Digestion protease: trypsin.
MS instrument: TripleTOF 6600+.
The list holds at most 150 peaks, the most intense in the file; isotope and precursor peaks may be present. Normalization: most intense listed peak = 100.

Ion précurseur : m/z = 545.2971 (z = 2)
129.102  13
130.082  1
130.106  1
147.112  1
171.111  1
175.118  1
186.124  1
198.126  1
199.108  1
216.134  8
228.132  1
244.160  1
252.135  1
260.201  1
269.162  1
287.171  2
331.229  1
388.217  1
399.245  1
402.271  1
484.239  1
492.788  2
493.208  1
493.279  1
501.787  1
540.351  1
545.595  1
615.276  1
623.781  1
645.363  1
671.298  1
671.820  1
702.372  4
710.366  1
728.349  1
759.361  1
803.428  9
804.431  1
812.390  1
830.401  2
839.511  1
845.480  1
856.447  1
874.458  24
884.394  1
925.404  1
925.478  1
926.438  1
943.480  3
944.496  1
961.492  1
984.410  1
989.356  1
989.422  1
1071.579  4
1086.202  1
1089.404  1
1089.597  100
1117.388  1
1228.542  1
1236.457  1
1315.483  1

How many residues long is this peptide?
Residue count: 11.

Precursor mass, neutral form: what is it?
(m/z − 1.00728) × 2 = 1088.580 Da.

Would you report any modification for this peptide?
No, none to report.

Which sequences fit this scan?
SKATGNEAALK
ID confidence: firm, 99%
Also possible: none

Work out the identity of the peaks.
mz,ion
874.458,y9
129.102,y1-H2O
803.428,y8
216.134,b2
702.372,y7
943.480,b10
287.171,b3
830.401,b9
804.431,y8 M+1
147.112,y1
198.126,b2-H2O
388.217,b4
501.787,y10++
759.361,b8
856.447,y9-H2O
402.271,y4
645.363,y6
331.229,y3
199.108,b2-NH3
269.162,b3-H2O
812.390,b9-H2O
925.478,b10-H2O
671.298,b7-NH3
926.438,b10-NH3
130.106,y1-H2O M+1

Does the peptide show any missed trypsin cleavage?
Cleavage was missed after K2, for a total of 1.

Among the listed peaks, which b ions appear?
b2, b3, b4, b8, b9 and b10.

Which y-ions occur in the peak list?
y1, y3, y4, y6, y7, y8, y9 and y10.

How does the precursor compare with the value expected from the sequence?
The computed m/z is 545.2986; the error is therefore -2.7 ppm.